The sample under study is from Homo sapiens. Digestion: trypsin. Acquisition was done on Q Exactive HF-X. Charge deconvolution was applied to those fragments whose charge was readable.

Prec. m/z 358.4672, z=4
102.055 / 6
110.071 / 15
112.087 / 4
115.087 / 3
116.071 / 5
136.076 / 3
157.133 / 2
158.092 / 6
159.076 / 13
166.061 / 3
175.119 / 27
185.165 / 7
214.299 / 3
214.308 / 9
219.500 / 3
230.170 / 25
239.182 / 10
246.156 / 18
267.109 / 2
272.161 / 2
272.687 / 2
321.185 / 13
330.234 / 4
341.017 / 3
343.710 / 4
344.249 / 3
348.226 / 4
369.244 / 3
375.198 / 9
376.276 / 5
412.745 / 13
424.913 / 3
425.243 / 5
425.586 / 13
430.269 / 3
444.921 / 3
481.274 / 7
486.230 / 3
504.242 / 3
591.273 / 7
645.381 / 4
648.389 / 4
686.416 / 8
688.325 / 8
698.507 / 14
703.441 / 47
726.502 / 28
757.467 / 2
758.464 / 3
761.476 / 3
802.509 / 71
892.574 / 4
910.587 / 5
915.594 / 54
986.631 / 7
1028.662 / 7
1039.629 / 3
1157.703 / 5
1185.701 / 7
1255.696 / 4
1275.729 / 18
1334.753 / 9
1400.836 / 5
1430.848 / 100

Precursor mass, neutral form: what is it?
1429.840 Da. Working: subtract the proton mass 1.00728 from the m/z, then multiply by 4.

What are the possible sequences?
* [TMT6plex]-RK[TMT6plex]PSEEAR - firm

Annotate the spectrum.
prec+ 1430.848; b2-NH3+ 726.502; y1+ 175.119; cleaved tag 230.170; y2+ 246.156; y3+ 375.198; y6+ 688.325; b6+ 1185.701; y5+ 591.273; y1-NH3+ 158.092; Imm-E 102.055; a6+ 1157.703; b4-NH3+ 910.587; Imm-R-NH3 112.087; y4+ 504.242; y4-H2O+ 486.230; b5-NH3+ 1039.629